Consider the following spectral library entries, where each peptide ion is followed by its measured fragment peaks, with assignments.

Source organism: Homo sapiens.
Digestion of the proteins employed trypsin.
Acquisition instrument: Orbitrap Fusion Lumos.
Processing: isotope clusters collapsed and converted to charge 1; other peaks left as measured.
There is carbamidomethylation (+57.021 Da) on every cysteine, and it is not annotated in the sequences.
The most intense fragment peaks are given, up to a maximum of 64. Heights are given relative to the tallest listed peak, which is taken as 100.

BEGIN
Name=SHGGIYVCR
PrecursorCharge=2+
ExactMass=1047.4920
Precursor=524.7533
#mass/charge RelativeIntensity Annotation
1047.566 100
824.408 72 y7
1048.489 49
225.098 30 b2
995.451 22
961.466 20 y8
942.524 11
767.389 11 y6
294.181 9
311.123 9
428.853 7
458.173 6
129.102 6
597.282 5 y4
208.071 5
1013.465 5
147.113 5
197.103 4 a2
467.180 4
731.357 4
175.119 4 y1
136.076 4 Y immonium
862.397 3
616.328 2
452.226 2 b5
869.473 2
110.071 2 H immonium
516.207 2
446.864 2
260.197 2
215.103 2
298.105 2
425.223 1
282.119 1 b3
167.093 1
130.086 1
494.190 1
472.740 1
1026.557 1
472.235 1
244.164 1
492.230 1
515.275 1
410.842 1
END
Match probability: 99%

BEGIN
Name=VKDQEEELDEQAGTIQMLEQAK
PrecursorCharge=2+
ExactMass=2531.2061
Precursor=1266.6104
#mass/charge RelativeIntensity Annotation
2532.206 100 precursor
2514.192 20
1446.716 10 y13
1561.750 10 y14
1189.623 9 y11
1118.586 9 y10
1086.490 9 b9
847.434 7 y7
1674.839 7 y15
971.467 6 b8
1414.632 5 b12
719.375 5 y6
1215.530 4 b10
475.250 4 y4
858.384 4 b7
588.334 3 y5
1803.872 3 y16
960.516 2 y8
1317.672 2 y12
129.102 2 y1-H2O
346.208 2 y3
1343.590 2 b11
1061.558 2 y9
1300.661 2 y12-NH3
471.256 1 b4
830.402 1 y7-NH3
600.298 1 b5
729.341 1 b6
END
Match probability: 99%

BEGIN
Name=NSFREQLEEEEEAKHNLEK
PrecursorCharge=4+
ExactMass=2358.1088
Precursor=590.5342
#mass/charge RelativeIntensity Annotation
1099.562 100
2158.038 76 y17
2245.069 64 y18
670.352 56
1484.686 47 y12
2255.055 40
1355.642 37 y11
2341.098 29
1466.673 26 y12-H2O
1002.509 22
1226.604 16 y10
1597.763 15 y13
642.356 12
1769.867 11
1179.623 10
1337.633 10 y11-H2O
2324.072 9
557.267 8
762.351 7 b6
2141.019 6 y17-NH3
839.474 6 y7
2295.065 5
174.087 5 a2
549.282 5 y9^2+
2307.052 5
202.082 5 b2
640.340 4 y5
670.996 4 y16^3+
728.301 4
129.102 4 y1-H2O
254.149 4
743.689 4
724.833 4
743.018 4
899.484 4
745.325 4 b6-NH3
436.218 4
1208.588 3 y10-H2O
671.659 3
147.113 3 y1
776.416 3
703.316 3
2283.051 3
2011.928 3
157.061 3
575.271 3
543.278 3
383.197 2
781.372 2
541.280 2
2237.041 2
282.145 2
858.411 2 b7-NH3
259.092 2 internal EE
905.456 2
276.154 2 y2
841.383 2
714.016 2
373.168 2 b6-NH3^2+
648.357 2
573.264 2
415.181 2
130.086 2 y1-NH3
365.182 2
END
Match probability: 99%